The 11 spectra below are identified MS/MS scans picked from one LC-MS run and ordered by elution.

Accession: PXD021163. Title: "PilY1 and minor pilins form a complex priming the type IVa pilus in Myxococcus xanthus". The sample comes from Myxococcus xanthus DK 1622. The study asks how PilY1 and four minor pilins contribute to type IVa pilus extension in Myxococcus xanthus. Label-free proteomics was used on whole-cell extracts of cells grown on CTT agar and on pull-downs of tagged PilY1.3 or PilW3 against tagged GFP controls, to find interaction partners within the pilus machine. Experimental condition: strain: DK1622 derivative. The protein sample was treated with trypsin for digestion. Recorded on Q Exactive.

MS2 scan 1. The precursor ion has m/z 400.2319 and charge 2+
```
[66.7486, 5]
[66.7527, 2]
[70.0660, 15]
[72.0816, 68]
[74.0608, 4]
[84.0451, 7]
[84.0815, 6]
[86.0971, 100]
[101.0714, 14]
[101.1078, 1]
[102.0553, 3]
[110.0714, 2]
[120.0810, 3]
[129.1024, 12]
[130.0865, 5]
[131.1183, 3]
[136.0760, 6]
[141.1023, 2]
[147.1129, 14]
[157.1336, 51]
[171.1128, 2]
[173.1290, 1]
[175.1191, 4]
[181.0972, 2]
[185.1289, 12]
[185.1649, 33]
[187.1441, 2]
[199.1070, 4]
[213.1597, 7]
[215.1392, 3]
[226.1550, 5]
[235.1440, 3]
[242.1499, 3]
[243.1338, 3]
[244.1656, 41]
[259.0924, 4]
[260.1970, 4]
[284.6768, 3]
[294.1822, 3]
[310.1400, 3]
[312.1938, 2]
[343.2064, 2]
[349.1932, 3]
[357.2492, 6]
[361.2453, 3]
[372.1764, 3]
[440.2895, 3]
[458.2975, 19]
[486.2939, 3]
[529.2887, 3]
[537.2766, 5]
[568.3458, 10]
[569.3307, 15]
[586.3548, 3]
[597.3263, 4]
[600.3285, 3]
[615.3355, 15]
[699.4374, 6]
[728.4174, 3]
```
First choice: ALEELPK (99%)
Theoretical neutral mass: 798.4487 Da
Share of listed intensity explained: 55%
Bonds covered: 6 of 6
Protein's organism: Myxococcus xanthus
Measured neutral mass: 798.449 Da
Order not shown by the fragments: none
Peak annotations: immonium P = 70.0660 | immonium E-H2O = 84.0451 | immonium K-NH3 = 84.0815 | immonium L/I = 86.0971 | immonium K = 101.1078 | immonium E = 102.0553 | y1-H2O = 129.1024 | y1-NH3 = 130.0865 | y1 = 147.1129 | a2 = 157.1336 | b2 = 185.1289 | int(LE-CO) = 215.1392 | y2-H2O = 226.1550 | int(LE) = 243.1338 | y2 = 244.1656 | int(EE) = 259.0924 | y3 = 357.2492 | int(LEE) = 372.1764 | y4 = 486.2939 | y5-H2O = 597.3263 | y5 = 615.3355 | y6 = 728.4174
Probable second peptide in the scan: VLQPTLK, 2+, precursor 399.76. Ions: b2 = 213.1597 | y2 = 260.1970 | y3 = 361.2453 | y4 = 458.2975 | y5 = 586.3548 | y6 = 699.4374

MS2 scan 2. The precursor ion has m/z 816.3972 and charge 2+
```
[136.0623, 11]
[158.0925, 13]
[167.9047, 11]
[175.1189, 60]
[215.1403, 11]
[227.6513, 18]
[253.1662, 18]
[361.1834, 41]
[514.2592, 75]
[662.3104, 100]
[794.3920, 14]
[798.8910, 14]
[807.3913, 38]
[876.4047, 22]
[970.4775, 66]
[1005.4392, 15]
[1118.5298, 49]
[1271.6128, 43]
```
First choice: LREDIEVDATEGER (90%)
Theoretical neutral mass: 1630.7798 Da
Share of listed intensity explained: 87%
Bonds covered: 6 of 13
Protein's organism: Myxococcus xanthus
Measured neutral mass: 1630.780 Da
Order not shown by the fragments: L1-D4, V7-D8, A9-E11, G12-E13
Peak annotations: y1-NH3 = 158.0925 | y1 = 175.1189 | b2-NH3 = 253.1662 | y3 = 361.1834 | b4 = 514.2592 | y6 = 662.3104 | p-H2O++ = 807.3913 | y8 = 876.4047 | b8 = 970.4775 | y9 = 1005.4392 | y10 = 1118.5298 | b11 = 1271.6128

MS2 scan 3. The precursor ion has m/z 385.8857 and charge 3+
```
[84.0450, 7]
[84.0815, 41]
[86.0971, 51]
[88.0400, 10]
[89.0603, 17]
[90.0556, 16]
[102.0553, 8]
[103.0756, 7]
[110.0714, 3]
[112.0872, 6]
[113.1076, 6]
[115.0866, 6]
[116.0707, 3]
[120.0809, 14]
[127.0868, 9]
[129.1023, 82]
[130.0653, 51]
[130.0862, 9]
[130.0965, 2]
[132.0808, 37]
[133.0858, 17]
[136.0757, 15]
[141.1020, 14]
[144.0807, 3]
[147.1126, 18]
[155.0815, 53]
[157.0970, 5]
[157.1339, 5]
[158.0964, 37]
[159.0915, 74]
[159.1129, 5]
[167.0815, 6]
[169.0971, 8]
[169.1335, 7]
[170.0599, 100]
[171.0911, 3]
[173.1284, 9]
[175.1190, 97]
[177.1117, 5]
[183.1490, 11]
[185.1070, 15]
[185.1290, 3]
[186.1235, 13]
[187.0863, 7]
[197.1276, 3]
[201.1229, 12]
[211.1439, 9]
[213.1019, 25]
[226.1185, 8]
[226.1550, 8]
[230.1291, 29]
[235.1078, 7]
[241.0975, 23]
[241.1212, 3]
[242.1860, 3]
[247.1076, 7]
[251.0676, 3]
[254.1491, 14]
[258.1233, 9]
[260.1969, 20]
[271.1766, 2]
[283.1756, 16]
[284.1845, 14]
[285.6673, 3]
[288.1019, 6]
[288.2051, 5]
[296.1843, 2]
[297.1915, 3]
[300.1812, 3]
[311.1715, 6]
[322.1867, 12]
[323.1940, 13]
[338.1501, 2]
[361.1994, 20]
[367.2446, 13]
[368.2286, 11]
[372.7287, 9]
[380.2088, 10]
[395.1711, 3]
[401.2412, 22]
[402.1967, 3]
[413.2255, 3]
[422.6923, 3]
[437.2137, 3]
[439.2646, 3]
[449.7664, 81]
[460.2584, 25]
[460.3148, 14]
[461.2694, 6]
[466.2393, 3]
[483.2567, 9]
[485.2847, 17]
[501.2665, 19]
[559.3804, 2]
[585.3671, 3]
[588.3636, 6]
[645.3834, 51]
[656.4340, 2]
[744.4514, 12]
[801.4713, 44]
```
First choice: WAPGVGKVWR (99%)
Theoretical neutral mass: 1154.6349 Da
Share of listed intensity explained: 36%
Bonds covered: 8 of 9
Protein's organism: Myxococcus xanthus
Measured neutral mass: 1154.635 Da
Order not shown by the fragments: K7-V8
Peak annotations: immonium K-NH3 = 84.0815 | immonium R-NH3 = 112.0872 | immonium W = 159.0915 | y1 = 175.1190 | int(APG) = 226.1185 | a2 = 230.1291 | int(PGV) = 254.1491 | b2 = 258.1233 | y8+++ = 300.1812 | int(PGVG) = 311.1715 | y5++ = 323.1940 | y2 = 361.1994 | y6++ = 372.7287 | p-NH3+++ = 380.2088 | y7++ = 401.2412 | int(PGVGK) = 439.2646 | y8++ = 449.7664 | y9++ = 485.2847 | y4 = 588.3636 | y5 = 645.3834 | y6 = 744.4514 | y7 = 801.4713
Probable second peptide in the scan: DGTKVPVSILK, 3+, precursor 386.24. Ions: y1 = 147.1126 | y2 = 260.1969 | b4 = 402.1967 | y4 = 460.3148 | b5 = 501.2665 | y5 = 559.3804 | y6 = 656.4340

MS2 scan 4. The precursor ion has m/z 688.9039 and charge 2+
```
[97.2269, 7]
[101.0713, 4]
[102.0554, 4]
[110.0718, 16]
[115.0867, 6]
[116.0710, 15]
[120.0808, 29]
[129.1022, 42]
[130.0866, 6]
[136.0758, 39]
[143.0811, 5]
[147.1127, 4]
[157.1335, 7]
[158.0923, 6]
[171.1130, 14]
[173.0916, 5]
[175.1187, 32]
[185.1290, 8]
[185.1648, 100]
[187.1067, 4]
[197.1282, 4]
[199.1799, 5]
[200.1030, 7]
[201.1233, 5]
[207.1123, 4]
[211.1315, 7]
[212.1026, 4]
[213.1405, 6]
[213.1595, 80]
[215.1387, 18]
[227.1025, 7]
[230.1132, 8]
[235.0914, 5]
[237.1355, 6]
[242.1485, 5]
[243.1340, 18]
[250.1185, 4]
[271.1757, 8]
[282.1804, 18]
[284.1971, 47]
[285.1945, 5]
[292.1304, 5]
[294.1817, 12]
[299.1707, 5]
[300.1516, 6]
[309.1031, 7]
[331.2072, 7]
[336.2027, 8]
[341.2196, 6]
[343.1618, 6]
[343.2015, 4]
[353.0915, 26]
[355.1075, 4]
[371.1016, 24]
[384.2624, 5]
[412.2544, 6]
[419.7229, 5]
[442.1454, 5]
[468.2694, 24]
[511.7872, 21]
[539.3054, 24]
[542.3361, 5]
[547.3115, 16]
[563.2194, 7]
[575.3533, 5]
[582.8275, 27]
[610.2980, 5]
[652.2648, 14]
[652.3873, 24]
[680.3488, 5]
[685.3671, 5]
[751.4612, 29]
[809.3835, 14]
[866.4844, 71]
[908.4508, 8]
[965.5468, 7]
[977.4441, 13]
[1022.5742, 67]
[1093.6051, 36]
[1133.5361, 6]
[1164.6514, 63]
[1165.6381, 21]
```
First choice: LVAAGVDVLAHGVR (99%)
Theoretical neutral mass: 1375.7936 Da
Share of listed intensity explained: 60%
Bonds covered: 11 of 13
Protein's organism: Myxococcus xanthus
Measured neutral mass: 1375.793 Da
Order not shown by the fragments: L1-V2, G12-V13
Peak annotations: immonium H = 110.0718 | int(AA-CO) = 115.0867 | int(AA) = 143.0811 | int(LA-CO) = 157.1335 | y1-NH3 = 158.0923 | int(VA) = 171.1130 | y1 = 175.1187 | int(LA) = 185.1290 | a2 = 185.1648 | int(AAG) = 200.1030 | b2 = 213.1595 | int(VAA) = 242.1485 | b3 = 284.1971 | int(VAAG) = 299.1707 | y3 = 331.2072 | int(AGVD) = 343.1618 | a5 = 384.2624 | b5 = 412.2544 | y4 = 468.2694 | y10++ = 511.7872 | y5 = 539.3054 | y11++ = 547.3115 | y12++ = 582.8275 | y6 = 652.3873 | y7 = 751.4612 | y8 = 866.4844 | y9 = 965.5468 | y10 = 1022.5742 | y11 = 1093.6051 | y12 = 1164.6514

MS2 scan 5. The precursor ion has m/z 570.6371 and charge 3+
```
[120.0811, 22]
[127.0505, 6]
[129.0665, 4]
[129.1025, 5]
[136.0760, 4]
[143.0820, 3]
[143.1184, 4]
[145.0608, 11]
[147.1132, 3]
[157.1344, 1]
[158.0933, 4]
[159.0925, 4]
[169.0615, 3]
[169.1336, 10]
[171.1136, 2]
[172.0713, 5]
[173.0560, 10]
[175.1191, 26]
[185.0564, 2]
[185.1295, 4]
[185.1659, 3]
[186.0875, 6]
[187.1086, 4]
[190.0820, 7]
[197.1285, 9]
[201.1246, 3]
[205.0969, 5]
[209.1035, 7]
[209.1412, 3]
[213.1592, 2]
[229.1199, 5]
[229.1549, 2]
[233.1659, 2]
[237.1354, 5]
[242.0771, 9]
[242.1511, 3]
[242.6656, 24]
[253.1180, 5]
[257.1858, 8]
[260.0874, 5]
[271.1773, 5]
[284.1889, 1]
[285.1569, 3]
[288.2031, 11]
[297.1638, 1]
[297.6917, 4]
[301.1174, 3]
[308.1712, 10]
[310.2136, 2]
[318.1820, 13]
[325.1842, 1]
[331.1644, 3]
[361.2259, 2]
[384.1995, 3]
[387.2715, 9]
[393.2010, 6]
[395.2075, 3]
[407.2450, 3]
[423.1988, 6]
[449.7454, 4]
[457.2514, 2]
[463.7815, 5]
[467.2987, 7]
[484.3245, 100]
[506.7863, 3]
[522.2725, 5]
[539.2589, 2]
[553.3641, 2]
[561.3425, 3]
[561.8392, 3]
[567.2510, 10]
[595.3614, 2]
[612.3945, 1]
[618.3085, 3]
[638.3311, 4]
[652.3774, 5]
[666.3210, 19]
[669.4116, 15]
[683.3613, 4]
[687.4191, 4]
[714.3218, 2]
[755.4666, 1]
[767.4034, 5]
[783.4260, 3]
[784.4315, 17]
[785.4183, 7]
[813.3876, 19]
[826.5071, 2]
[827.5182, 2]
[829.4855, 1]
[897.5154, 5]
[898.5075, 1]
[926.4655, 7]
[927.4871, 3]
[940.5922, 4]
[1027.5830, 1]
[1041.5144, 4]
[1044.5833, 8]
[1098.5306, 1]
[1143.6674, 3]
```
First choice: GSDVAHVFIDGQPVLR (99%)
Theoretical neutral mass: 1708.8897 Da
Share of listed intensity explained: 67%
Bonds covered: 11 of 15
Protein's organism: Myxococcus xanthus
Measured neutral mass: 1708.889 Da
Order not shown by the fragments: G1-S2, V4-H6, D10-G11
Peak annotations: immonium F = 120.0811 | b2-H2O = 127.0505 | int(VA-CO) = 143.1184 | b2 = 145.0608 | y1-NH3 = 158.0933 | int(PV-CO) = 169.1336 | int(VA) = 171.1136 | int(DG) = 173.0560 | y1 = 175.1191 | int(VL-CO) = 185.1659 | int(GQ) = 186.0875 | int(PV) = 197.1285 | int(ID-CO) = 201.1246 | int(AH) = 209.1035 | int(HV-CO) = 209.1412 | int(VL) = 213.1592 | int(ID) = 229.1199 | int(HV) = 237.1354 | b3-H2O = 242.0771 | y4++ = 242.6656 | b3 = 260.0874 | y2-NH3 = 271.1773 | y2 = 288.2031 | int(VAH) = 308.1712 | int(PVL) = 310.2136 | int(QPV) = 325.1842 | y3 = 387.2715 | int(DVAH) = 423.1988 | y4-NH3 = 467.2987 | y4 = 484.3245 | a6 = 539.2589 | b6 = 567.2510 | y5-NH3 = 595.3614 | y6-NH3 = 652.3774 | b7 = 666.3210 | y7-NH3 = 767.4034 | y14++ = 783.4260 | y7 = 784.4315 | b8 = 813.3876 | y8 = 897.5154 | b9 = 926.4655 | y9 = 1044.5833 | b11 = 1098.5306

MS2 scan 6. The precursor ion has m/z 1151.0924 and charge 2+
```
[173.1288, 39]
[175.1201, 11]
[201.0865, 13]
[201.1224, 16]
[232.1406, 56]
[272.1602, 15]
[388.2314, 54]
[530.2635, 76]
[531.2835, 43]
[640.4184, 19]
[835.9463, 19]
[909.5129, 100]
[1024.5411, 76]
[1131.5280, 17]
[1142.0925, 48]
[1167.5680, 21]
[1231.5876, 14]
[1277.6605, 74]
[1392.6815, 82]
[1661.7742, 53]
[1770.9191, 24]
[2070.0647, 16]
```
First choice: LVATVRPGDDAGTFAAVELGEGR (90%)
Theoretical neutral mass: 2300.1761 Da
Share of listed intensity explained: 76%
Bonds covered: 6 of 22
Protein's organism: Myxococcus xanthus
Measured neutral mass: 2300.170 Da
Order not shown by the fragments: L1-R6, P7-D9, A11-E18, L19-E21
Peak annotations: int(TV-CO) = 173.1288 | y1 = 175.1201 | int(TV) = 201.1224 | y2 = 232.1406 | int(VAT) = 272.1602 | y5 = 531.2835 | b6 = 640.4184 | b9 = 909.5129 | b10 = 1024.5411 | p-H2O++ = 1142.0925 | y13 = 1277.6605 | y14 = 1392.6815 | y17 = 1661.7742 | b18 = 1770.9191 | b21 = 2070.0647

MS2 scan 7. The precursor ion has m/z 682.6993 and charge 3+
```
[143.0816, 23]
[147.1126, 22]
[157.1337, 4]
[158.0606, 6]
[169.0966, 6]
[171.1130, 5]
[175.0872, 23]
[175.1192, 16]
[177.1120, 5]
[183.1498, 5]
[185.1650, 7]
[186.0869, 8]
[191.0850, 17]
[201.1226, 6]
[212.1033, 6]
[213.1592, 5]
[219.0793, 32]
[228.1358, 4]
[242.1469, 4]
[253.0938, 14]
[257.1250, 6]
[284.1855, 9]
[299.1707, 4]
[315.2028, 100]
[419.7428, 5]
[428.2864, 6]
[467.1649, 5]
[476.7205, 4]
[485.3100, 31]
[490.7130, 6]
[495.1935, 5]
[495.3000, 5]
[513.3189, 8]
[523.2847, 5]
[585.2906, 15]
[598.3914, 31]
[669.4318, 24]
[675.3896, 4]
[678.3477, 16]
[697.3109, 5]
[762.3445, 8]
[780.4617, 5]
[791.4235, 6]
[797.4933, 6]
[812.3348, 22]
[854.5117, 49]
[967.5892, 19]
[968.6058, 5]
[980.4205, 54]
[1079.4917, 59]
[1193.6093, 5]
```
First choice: SMVNGAHDPAVIGQALGLPAK (99%)
Theoretical neutral mass: 2045.0728 Da
Share of listed intensity explained: 74%
Bonds covered: 13 of 20
Protein's organism: Myxococcus xanthus
Measured neutral mass: 2045.076 Da
Order not shown by the fragments: S1-M2, V3-H7, P9-A10, P19-A20
Peak annotations: y1 = 147.1126 | int(PA) = 169.0966 | int(AV) = 171.1130 | int(VI-CO) = 185.1650 | int(GQ) = 186.0869 | a2 = 191.0850 | y2-NH3 = 201.1226 | int(VI) = 213.1592 | b2 = 219.0793 | int(HD) = 253.0938 | int(GQA) = 257.1250 | int(IGQ) = 299.1707 | y3 = 315.2028 | y4 = 428.2864 | y5 = 485.3100 | b10++ = 490.7130 | y6 = 598.3914 | y7 = 669.4318 | y14++ = 675.3896 | b7 = 697.3109 | y8-NH3 = 780.4617 | y8 = 797.4933 | b8 = 812.3348 | y9 = 854.5117 | y10 = 967.5892 | b10 = 980.4205 | b11 = 1079.4917

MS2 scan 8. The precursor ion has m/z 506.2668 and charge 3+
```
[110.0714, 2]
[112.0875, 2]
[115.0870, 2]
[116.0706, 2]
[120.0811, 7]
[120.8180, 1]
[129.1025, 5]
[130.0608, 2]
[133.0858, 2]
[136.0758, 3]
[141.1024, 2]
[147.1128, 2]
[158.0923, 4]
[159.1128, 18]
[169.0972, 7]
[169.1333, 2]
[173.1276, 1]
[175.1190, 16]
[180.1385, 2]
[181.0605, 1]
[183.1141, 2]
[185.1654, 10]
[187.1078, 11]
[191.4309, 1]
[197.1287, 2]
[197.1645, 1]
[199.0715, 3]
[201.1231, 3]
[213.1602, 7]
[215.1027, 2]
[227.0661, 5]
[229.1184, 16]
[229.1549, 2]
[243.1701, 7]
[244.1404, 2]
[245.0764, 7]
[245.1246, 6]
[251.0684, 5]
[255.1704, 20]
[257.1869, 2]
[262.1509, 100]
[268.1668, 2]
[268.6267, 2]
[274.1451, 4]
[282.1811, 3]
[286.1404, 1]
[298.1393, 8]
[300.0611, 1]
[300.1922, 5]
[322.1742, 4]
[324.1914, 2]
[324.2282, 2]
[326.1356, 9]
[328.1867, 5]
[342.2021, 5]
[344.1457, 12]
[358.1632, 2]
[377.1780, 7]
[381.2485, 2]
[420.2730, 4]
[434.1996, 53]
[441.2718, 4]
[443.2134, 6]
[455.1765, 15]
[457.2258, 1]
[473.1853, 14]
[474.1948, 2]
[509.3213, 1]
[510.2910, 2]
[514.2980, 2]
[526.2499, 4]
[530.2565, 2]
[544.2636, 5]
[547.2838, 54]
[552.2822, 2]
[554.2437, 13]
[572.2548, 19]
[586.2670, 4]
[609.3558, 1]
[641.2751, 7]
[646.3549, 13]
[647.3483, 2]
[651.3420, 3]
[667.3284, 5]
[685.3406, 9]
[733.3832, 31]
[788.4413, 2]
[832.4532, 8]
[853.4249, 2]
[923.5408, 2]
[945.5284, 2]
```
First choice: EDVEVLVSVIGDSR (99%)
Theoretical neutral mass: 1515.7781 Da
Share of listed intensity explained: 79%
Bonds covered: 12 of 13
Protein's organism: Myxococcus xanthus
Measured neutral mass: 1515.779 Da
Order not shown by the fragments: E1-D2
Peak annotations: immonium R-NH3 = 112.0875 | y1-NH3 = 158.0923 | int(VS-CO) = 159.1128 | int(VS-H2O) = 169.0972 | y1 = 175.1190 | int(VL-CO) = 185.1654 | int(VS) = 187.1078 | int(VE-CO) = 201.1231 | int(VL) = 213.1602 | int(DV) = 215.1027 | b2-H2O = 227.0661 | int(VE) = 229.1184 | y2-H2O = 244.1404 | b2 = 245.0764 | y2-NH3 = 245.1246 | y2 = 262.1509 | y5++ = 274.1451 | int(LVS-H2O) = 282.1811 | int(IGD) = 286.1404 | int(LVS) = 300.1922 | int(EVL-H2O) = 324.1914 | b3-H2O = 326.1356 | int(VEV) = 328.1867 | int(EVL) = 342.2021 | b3 = 344.1457 | y3 = 377.1780 | y4 = 434.1996 | int(VEVL) = 441.2718 | int(DVEV) = 443.2134 | b4-H2O = 455.1765 | b4 = 473.1853 | y10-NH3++ = 514.2980 | y5-NH3 = 530.2565 | a5 = 544.2636 | y5 = 547.2838 | b5-H2O = 554.2437 | b5 = 572.2548 | y6 = 646.3549 | b6-H2O = 667.3284 | b6 = 685.3406 | y7 = 733.3832 | y8 = 832.4532 | b8-H2O = 853.4249 | y9 = 945.5284

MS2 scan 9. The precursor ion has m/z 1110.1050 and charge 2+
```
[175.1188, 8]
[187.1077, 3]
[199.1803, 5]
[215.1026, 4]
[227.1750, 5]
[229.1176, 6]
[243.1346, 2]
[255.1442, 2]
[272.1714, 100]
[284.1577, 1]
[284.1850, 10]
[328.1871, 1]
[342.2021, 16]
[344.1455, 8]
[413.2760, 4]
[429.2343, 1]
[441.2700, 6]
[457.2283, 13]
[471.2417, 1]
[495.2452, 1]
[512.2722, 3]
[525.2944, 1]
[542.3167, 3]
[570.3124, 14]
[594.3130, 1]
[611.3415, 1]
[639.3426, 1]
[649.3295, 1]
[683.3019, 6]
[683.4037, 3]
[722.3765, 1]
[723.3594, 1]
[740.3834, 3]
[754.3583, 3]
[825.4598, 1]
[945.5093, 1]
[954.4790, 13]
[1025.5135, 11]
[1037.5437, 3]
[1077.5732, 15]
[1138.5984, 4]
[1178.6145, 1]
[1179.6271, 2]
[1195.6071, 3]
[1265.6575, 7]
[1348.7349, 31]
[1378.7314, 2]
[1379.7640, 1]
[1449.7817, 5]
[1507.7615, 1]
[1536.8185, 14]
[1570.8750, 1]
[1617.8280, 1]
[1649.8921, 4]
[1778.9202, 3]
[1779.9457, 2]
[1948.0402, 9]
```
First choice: LIDVEISTPLIAPHAVYDPR (99%)
Theoretical neutral mass: 2218.1998 Da
Share of listed intensity explained: 78%
Bonds covered: 13 of 19
Protein's organism: Myxococcus xanthus
Measured neutral mass: 2218.195 Da
Order not shown by the fragments: P9-L10, P13-A15, V16-D18
Peak annotations: y1 = 175.1188 | int(DV-CO) = 187.1077 | a2 = 199.1803 | int(DV) = 215.1026 | b2 = 227.1750 | int(ID) = 229.1176 | int(EI) = 243.1346 | y2-NH3 = 255.1442 | y2 = 272.1714 | int(IDV) = 328.1871 | b3 = 342.2021 | int(DVE) = 344.1455 | a4 = 413.2760 | int(VEIS) = 429.2343 | b4 = 441.2700 | int(IDVE) = 457.2283 | a5 = 542.3167 | b5 = 570.3124 | y5 = 649.3295 | y15++ = 825.4598 | y8 = 954.4790 | y9 = 1025.5135 | y10 = 1138.5984 | y12 = 1348.7349 | y13 = 1449.7817 | y14 = 1536.8185 | b15 = 1570.8750 | y15 = 1649.8921 | b18 = 1948.0402

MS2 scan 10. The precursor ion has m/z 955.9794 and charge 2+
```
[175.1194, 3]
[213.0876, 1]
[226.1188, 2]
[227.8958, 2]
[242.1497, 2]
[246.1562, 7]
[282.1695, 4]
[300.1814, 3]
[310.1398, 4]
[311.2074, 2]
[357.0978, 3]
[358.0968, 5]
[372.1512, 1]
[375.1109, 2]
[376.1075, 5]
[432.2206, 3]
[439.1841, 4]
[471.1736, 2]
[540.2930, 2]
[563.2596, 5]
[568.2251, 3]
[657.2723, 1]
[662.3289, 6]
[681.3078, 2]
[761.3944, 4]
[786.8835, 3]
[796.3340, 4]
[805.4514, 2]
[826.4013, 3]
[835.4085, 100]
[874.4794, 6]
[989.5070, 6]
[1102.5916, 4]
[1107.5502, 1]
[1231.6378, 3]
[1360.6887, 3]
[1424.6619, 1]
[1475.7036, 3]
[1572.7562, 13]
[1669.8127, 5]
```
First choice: AGIPPDEELDLVVMGEAR (99%)
Theoretical neutral mass: 1909.9455 Da
Share of listed intensity explained: 83%
Bonds covered: 14 of 17
Protein's organism: Myxococcus xanthus
Measured neutral mass: 1909.944 Da
Order not shown by the fragments: A1-I3, G15-E16
Peak annotations: y1 = 175.1194 | int(PD) = 213.0876 | b3 = 242.1497 | y2 = 246.1562 | int(PPD) = 310.1398 | y4 = 432.2206 | int(PPDE) = 439.1841 | int(PDEE) = 471.1736 | y5 = 563.2596 | int(PPDEE) = 568.2251 | y6 = 662.3289 | int(PPDEEL) = 681.3078 | y7 = 761.3944 | y14++ = 786.8835 | y15-H2O++ = 826.4013 | y15++ = 835.4085 | y8 = 874.4794 | y9 = 989.5070 | y10 = 1102.5916 | y11 = 1231.6378 | y12 = 1360.6887 | y13 = 1475.7036 | y14 = 1572.7562 | y15 = 1669.8127

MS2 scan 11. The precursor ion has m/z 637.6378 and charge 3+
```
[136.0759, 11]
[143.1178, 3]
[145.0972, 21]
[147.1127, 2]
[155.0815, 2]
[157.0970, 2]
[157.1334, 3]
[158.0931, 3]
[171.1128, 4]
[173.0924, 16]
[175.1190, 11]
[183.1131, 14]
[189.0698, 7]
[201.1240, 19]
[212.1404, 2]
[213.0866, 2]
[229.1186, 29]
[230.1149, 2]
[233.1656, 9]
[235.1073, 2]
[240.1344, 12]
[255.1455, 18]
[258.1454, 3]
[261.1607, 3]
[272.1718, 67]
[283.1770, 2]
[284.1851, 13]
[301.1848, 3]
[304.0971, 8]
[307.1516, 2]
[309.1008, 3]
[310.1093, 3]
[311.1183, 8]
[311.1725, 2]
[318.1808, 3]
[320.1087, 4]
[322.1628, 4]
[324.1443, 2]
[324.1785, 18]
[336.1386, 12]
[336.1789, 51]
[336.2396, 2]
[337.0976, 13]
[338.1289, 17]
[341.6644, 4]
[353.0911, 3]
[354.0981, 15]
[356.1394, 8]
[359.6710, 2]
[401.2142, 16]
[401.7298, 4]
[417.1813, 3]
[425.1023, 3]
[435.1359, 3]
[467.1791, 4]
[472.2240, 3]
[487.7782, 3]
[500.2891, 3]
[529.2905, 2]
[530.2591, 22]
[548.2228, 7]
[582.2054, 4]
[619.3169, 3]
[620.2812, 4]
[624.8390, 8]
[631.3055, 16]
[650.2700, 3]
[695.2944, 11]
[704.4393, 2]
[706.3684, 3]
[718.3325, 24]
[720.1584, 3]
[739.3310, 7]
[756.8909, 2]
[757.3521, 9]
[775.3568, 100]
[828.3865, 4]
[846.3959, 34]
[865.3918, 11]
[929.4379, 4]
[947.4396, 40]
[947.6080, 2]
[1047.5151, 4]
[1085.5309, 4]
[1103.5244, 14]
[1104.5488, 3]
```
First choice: LDMGMFLGVTAGSTEEPR (99%)
Theoretical neutral mass: 1909.8914 Da
Share of listed intensity explained: 69%
Bonds covered: 15 of 17
Protein's organism: Myxococcus xanthus
Measured neutral mass: 1909.892 Da
Order not shown by the fragments: L1-D2, M3-G4
Peak annotations: int(LG-CO) = 143.1178 | int(TA-CO) = 145.0972 | int(TA-H2O) = 155.0815 | int(GV) = 157.0970 | y1-NH3 = 158.0931 | int(LG) = 171.1128 | int(TA) = 173.0924 | y1 = 175.1190 | int(MG) = 189.0698 | a2 = 201.1240 | b2 = 229.1186 | int(TAG) = 230.1149 | int(FL-CO) = 233.1656 | int(GVT-H2O) = 240.1344 | y2-NH3 = 255.1455 | int(GVT) = 258.1454 | int(FL) = 261.1607 | y2 = 272.1718 | int(DMG) = 304.0971 | y5-H2O++ = 307.1516 | int(FLG) = 318.1808 | int(MGM) = 320.1087 | int(GMF) = 336.1386 | y6++ = 359.6710 | y3 = 401.2142 | b4 = 417.1813 | int(DMGM) = 435.1359 | int(MGMF) = 467.1791 | y4 = 530.2591 | b5 = 548.2228 | y5 = 631.3055 | b6 = 695.2944 | y6 = 718.3325 | y7-H2O = 757.3521 | y7 = 775.3568 | y8-H2O = 828.3865 | y8 = 846.3959 | b8 = 865.3918 | y9-H2O = 929.4379 | y9 = 947.4396 | b10-H2O = 1047.5151 | y11-H2O = 1085.5309 | y11 = 1103.5244